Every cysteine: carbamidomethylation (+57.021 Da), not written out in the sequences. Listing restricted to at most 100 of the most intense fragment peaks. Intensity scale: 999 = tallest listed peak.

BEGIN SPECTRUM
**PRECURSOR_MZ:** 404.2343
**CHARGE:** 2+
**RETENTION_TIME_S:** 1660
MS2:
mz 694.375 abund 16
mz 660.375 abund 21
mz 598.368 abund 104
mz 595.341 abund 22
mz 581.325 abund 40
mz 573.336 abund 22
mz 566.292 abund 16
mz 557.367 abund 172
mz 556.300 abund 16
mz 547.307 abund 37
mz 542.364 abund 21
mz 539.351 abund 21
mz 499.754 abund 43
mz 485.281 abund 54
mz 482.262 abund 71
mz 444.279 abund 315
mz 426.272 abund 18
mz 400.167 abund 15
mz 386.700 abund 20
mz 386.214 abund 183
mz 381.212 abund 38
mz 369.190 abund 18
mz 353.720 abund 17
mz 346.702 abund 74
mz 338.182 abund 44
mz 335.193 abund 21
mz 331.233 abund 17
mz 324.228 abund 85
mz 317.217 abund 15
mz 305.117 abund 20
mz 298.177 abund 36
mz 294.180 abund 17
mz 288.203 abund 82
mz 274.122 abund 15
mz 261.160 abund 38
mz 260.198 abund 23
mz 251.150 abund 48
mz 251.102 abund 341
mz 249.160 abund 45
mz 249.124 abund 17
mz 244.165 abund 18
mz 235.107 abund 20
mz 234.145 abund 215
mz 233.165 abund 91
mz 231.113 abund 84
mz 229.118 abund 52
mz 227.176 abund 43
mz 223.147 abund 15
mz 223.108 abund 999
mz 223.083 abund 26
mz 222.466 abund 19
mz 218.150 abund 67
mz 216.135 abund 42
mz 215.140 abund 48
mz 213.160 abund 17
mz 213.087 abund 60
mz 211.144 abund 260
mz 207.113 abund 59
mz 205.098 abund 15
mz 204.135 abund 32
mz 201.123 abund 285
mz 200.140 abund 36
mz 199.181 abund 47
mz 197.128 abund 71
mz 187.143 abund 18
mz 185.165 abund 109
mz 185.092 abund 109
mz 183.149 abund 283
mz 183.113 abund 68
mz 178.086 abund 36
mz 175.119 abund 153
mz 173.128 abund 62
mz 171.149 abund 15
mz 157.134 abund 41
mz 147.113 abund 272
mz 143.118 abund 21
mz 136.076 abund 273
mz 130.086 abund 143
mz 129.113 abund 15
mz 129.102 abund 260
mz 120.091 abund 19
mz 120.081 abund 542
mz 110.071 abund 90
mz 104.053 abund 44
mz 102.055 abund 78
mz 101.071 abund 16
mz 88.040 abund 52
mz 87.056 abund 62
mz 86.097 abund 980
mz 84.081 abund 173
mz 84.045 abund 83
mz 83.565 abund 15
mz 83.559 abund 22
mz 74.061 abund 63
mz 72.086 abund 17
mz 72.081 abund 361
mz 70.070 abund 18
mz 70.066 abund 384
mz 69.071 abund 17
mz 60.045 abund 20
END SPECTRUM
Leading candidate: SYLPLSK
Probability: 0.85
Close rivals: anything else (prob. 0.15)
Mods: none
Matched intensity: 58%
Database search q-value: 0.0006
Observed mass: 806.454 Da
Order not fixed by the main ion series: S1-Y2, P4-L5
Peak annotations: 60.045 a1, 70.066 immonium P, 84.081 immonium K-NH3, 86.097 immonium L/I, 129.102 y1-H2O, 130.086 y1-NH3, 136.076 immonium Y, 147.113 y1, 173.128 internal LS-CO, 183.113 internal LS-H2O, 183.149 internal LP-CO, 201.123 internal LS, 211.144 internal LP, 216.135 y2-H2O, 223.108 a2, 234.145 y2, 251.102 b2, 298.177 internal PLS, 324.228 internal LPL, 426.272 y4-H2O, 444.279 y4, 539.351 y5-H2O, 557.367 y5

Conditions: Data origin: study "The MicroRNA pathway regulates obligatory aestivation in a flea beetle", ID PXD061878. The material is from Psylliodes chrysocephalus. Recorded for this sample: material: whole body, adult females (pool of 4). Enzyme used for proteolysis: trypsin. The fragmentation method was HCD, and the measurements were made on Q Exactive.